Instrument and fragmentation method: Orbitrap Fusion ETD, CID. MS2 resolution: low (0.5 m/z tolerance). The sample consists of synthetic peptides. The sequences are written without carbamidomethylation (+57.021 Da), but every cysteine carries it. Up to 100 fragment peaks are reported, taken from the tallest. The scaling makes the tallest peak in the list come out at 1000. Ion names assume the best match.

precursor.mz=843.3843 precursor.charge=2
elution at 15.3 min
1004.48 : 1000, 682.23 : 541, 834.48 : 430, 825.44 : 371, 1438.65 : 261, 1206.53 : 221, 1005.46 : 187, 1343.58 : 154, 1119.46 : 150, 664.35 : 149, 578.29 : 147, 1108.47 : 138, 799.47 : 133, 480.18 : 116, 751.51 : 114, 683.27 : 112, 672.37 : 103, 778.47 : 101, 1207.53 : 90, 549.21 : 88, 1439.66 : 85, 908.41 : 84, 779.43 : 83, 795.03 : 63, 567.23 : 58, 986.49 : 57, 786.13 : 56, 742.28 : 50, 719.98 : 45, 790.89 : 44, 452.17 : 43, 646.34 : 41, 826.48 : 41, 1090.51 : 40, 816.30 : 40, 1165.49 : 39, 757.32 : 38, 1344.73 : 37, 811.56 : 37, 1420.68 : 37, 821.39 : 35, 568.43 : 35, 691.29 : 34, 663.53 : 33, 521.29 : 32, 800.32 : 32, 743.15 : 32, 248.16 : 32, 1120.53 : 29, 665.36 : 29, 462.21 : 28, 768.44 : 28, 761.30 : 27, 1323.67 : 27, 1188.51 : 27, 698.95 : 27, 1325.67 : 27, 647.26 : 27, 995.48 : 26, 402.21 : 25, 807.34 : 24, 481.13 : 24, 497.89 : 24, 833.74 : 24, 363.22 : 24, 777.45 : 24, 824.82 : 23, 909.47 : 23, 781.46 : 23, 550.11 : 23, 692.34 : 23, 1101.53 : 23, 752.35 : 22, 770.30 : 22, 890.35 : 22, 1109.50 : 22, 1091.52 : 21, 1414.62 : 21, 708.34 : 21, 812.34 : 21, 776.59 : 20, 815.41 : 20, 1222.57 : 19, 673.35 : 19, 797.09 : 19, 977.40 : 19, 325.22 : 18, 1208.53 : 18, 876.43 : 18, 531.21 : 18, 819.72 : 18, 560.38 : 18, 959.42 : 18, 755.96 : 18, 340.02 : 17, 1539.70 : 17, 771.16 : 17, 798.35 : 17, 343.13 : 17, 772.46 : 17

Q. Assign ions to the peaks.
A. y2 +TK 248.16 | y3 +D 363.22 | y5 +GT 521.29 | y6 +G 578.29 | y7 +L 691.29 | y8 +S 778.47 | y10 +PE 1004.48 | y11 +D 1119.46 | y12 +S 1206.53 | y13 +H 1343.58 | y13++ 672.37 | y14 +A 1414.62 | y15++ +S 751.51 | y16++ +S 795.03 | b4 343.13 | b5 +H 480.18 | b6 +S 567.23 | b7 +D 682.23 | b9 +PE 908.41 | b10 +S 995.48 | b11 +L 1108.47 | b12 +G 1165.49 | b13 +G 1222.57 | b14 +T 1323.67 | b15 +D 1438.65 | b16 +T 1539.70 | y10-H2O 986.49 | y11-H2O 1101.53 | y12-H2O 1188.51 | y13-H2O 1325.67 | b5-H2O 462.21 | b6-H2O 549.21 | b7-H2O 664.35 | b10-H2O 977.40 | b11-H2O 1090.51 | b15-H2O 1420.68 | a5 452.17 | precursor-H2O++ 834.48 | b5 iso1 481.13 | b6-H2O iso1 550.11 | b7-H2O iso1 665.36 | b7 iso1 683.27 | b9 iso1 909.47 | y10 iso1 1005.46 | b11-H2O iso1 1091.52 | b11 iso1 1109.50 | y11 iso1 1120.53 | y12 iso1 1207.53 | y13 iso1 1344.73 | b15 iso1 1439.66

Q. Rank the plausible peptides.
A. PSSAHSDPESLGGTDTK, confident, 99%

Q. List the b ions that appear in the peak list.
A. b4, b5, b6, b7, b9, b10, b11, b12, b13, b14, b15 and b16.

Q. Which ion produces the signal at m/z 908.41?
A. The ion b9 accounts for m/z 908.41: the first 9 residues (PSSAHSDPE), charge 1+.

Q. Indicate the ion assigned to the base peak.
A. The ion observed at m/z 1004.48 is y10. It represents the last 10 residues (PESLGGTDTK), charge 1+.

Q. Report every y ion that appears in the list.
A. y2, y3, y5, y6, y7, y8, y10, y11, y12, y13, y14, y15 and y16.